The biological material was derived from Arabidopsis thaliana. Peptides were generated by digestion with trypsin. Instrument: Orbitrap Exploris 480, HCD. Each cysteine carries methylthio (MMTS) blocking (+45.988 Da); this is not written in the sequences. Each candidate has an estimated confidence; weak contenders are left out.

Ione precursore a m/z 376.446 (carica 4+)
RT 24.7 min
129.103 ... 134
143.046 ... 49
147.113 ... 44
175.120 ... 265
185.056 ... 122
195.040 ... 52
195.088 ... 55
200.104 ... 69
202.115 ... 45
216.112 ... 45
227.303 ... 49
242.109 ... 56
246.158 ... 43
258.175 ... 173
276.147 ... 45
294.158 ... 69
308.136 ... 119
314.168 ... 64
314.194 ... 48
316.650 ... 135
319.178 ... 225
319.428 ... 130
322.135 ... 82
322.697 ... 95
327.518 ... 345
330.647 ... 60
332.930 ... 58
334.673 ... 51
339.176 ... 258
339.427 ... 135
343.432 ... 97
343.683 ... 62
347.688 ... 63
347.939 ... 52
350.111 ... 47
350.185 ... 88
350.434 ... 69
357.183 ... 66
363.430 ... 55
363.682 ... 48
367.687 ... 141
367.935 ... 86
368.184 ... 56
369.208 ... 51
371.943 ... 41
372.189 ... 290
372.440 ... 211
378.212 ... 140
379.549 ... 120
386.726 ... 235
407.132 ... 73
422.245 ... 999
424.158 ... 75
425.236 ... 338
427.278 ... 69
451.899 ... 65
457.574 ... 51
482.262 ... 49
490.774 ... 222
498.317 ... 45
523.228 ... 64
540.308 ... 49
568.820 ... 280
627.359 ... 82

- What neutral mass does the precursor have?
  1501.755 Da, from (m/z − 1.00728) × 4.

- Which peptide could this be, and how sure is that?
  DNHGVHAQEALRR [near certain, 99%]

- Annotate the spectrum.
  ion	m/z
y1	175.120
y4²⁺	258.175
y5²⁺	322.697
y6²⁺	386.726
y7²⁺	422.245
y8²⁺	490.774
y8³⁺	327.518
y9²⁺	540.308
y10²⁺	568.820
y10³⁺	379.549
y11³⁺	425.236
y11⁴⁺	319.178
y12⁴⁺	347.688
b4	424.158
b5	523.228
b6²⁺	330.647
y2-NH3	314.194
y3-NH3	427.278
y4-NH3	498.317
y5-NH3	627.359
y6-NH3²⁺	378.212
y8-NH3²⁺	482.262
b3-NH3	350.111
b4-NH3	407.132
b6-NH3²⁺	322.135
prec-H2O⁴⁺	371.943
prec-NH3⁴⁺	372.189
int HG	195.088
int AQ	200.104
int HGV	294.158
y11⁴⁺ iso1	319.428
y12⁴⁺ iso1	347.939
prec-NH3⁴⁺ iso1	372.440